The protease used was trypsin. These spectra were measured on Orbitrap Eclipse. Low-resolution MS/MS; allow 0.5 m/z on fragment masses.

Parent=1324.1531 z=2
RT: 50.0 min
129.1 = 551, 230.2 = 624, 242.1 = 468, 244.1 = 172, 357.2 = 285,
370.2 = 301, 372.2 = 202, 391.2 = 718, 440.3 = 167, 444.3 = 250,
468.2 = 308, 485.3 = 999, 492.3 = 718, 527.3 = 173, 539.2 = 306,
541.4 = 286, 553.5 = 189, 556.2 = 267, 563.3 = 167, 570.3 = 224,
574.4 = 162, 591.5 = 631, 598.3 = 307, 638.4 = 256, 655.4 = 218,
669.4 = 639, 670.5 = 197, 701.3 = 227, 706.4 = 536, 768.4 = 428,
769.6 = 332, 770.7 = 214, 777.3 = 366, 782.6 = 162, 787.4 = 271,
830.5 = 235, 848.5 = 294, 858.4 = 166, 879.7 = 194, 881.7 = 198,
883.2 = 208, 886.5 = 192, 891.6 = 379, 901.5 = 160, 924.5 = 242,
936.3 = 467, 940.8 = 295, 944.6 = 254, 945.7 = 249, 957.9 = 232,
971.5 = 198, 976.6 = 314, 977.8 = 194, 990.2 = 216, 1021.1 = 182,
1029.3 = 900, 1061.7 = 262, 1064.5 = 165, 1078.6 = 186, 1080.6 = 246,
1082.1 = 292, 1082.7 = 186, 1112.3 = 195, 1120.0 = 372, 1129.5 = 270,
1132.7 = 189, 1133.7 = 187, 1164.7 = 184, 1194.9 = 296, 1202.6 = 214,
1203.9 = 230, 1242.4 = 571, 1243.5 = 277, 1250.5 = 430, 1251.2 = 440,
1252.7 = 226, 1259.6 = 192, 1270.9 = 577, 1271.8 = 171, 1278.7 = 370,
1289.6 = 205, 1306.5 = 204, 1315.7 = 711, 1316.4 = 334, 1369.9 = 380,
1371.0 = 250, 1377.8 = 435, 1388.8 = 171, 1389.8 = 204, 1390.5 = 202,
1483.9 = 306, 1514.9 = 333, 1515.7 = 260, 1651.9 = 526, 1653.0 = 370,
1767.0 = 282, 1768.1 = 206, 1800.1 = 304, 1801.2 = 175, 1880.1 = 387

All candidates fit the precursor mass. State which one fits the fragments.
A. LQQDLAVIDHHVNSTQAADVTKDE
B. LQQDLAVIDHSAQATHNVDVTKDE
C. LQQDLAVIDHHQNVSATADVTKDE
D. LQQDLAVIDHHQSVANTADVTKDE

A, namely LQQDLAVIDHHVNSTQAADVTKDE.

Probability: 99%
Peak identities: 242.1 = b2, 370.2 = b3, 391.2 = y3, 468.2 = b4-NH3, 485.3 = b4, 492.3 = y4, 570.3 = a5, 574.4 = y5-NH3, 591.5 = y5, 598.3 = b5, 669.4 = b6, 670.5 = b6 13C, 706.4 = y6, 768.4 = b7, 777.3 = y7, 830.5 = y8-H2O, 848.5 = y8, 881.7 = b8, 936.3 = b17 2+, 940.8 = y17 2+, 976.6 = y9, 977.8 = y9 13C, 990.2 = y18 2+, 1029.3 = b19 2+, 1082.1 = y20 2+, 1164.7 = y11, 1203.9 = y22 2+, 1252.7 = b11-H2O, 1270.9 = b11, 1271.8 = b11 13C, 1278.7 = y12, 1369.9 = b12, 1371.0 = b12 13C, 1377.8 = y13, 1483.9 = b13, 1514.9 = y14, 1515.7 = y14 13C, 1651.9 = y15, 1653.0 = y15 13C, 1767.0 = y16, 1768.1 = y16 13C, 1800.1 = b16, 1801.2 = b16 13C, 1880.1 = y17